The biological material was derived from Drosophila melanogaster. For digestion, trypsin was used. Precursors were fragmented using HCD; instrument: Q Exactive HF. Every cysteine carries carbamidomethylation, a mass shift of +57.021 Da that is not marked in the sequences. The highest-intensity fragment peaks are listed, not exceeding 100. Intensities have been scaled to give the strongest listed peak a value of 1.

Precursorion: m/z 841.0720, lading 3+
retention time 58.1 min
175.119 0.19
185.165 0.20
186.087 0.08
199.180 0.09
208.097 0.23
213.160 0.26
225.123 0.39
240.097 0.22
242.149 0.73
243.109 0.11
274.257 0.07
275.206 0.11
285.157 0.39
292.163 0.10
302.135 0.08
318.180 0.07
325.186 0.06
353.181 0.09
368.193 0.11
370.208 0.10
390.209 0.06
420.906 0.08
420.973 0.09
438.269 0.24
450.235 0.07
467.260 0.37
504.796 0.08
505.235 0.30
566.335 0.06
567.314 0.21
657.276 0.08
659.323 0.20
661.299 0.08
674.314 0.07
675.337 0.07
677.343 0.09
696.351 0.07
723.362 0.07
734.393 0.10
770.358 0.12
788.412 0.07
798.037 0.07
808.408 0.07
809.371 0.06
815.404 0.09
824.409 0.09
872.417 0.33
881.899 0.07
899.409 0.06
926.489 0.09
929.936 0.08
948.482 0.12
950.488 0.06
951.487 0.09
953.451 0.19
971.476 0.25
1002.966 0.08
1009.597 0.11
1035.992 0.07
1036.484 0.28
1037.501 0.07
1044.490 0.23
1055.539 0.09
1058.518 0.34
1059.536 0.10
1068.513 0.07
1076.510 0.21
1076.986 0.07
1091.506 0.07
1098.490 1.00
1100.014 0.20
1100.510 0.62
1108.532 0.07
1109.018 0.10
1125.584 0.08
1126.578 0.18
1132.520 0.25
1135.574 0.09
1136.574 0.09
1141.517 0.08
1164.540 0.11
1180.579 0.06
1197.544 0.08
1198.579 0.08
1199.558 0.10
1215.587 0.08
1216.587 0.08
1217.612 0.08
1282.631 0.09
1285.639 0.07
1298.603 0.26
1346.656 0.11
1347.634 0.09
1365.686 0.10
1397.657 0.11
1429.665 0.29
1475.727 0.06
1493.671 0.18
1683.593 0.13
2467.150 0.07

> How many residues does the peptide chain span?
The peptide has 19 residues.

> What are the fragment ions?
b2-NH3 225.123 | b2 242.149 | y2 275.206 | b3-NH3 353.181 | b3 370.208 | y3 438.269 | y4 567.314 | y5 696.351 | y6 824.409 | y13^2 872.417 | y7 953.451 | y15^2 1002.966 | y16^2 1076.510 | y8 1100.510 | y9 1199.558 | y10-CH4SO 1282.631 | y10 1346.656 | y11-CH4SO 1429.665 | y11 1493.671

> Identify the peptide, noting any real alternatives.
LQQFFNHIM[+15.9949]FVM[+15.9949]EQEEYKK (99%)